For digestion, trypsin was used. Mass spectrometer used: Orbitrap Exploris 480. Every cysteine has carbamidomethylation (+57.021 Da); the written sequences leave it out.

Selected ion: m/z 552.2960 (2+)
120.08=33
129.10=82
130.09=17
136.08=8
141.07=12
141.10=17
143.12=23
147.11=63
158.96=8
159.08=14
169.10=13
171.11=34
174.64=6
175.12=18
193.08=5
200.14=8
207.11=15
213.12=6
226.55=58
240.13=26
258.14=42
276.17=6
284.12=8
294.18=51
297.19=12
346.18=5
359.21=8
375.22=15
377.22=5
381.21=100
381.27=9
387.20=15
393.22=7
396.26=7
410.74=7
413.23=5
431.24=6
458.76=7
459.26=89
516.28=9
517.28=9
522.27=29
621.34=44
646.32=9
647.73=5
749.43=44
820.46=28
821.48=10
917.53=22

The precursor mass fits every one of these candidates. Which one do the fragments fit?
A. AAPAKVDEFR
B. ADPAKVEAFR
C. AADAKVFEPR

Answer: B

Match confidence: 99%
Assignments:
mz,ion
120.08,Imm-F
159.08,a2
175.12,y1
284.12,b3
297.19,internal-PAK
375.22,y6++
393.22,y3
410.74,y7++
459.26,y8++
522.27,y4
621.34,y5
749.43,y6
820.46,y7
917.53,y8